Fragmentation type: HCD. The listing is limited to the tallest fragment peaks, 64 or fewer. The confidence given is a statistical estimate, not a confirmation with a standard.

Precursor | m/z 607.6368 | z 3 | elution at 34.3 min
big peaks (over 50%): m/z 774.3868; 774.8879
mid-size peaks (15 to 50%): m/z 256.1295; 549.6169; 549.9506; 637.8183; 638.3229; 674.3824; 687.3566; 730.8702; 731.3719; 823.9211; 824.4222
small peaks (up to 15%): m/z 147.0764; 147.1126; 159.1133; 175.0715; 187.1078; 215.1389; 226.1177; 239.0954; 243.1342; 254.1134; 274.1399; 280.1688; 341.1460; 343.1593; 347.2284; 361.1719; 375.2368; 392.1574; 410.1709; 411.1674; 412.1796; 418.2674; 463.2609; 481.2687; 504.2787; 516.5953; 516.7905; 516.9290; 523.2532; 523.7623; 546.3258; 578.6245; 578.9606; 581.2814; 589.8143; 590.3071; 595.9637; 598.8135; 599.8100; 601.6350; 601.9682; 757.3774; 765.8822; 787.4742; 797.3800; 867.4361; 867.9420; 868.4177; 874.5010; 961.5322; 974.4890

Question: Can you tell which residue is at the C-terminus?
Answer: R (arginine).

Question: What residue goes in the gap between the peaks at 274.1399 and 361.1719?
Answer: That is a gap of 87.0320, so it matches serine (S) (residue mass 87.0320).

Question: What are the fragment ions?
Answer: y4++ 280.1688, y8++ 523.7623, y9++ +D 581.2814, y10++ +L 637.8183, y11++ +V 687.3566, y12++ +S 730.8702, y13++ +S 774.3868, y13+++ 516.5953, y14++ +V 823.9211, y14+++ 549.6169, y15++ +S 867.4361, y15+++ 578.6245, b2+ +SS 175.0715, b3+ +V 274.1399, b4+ +S 361.1719, b3-H2O+ 256.1295, b4-H2O+ 343.1593, b8-H2O+ 757.3774, a2+ 147.0764, p-H2O+++ 601.6350, p-NH3+++ 601.9682, int SV-CO 159.1133, int SV 187.1078, y13+++ iso1 516.9290, y14+++ iso1 549.9506, y15+++ iso1 578.9606, y10++ iso1 638.3229, y12++ iso1 731.3719, y13++ iso1 774.8879, y14++ iso1 824.4222, y15++ iso1 867.9420

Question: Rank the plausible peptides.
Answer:
* SSVSSVLDEKDDDRIR (prob. 0.99)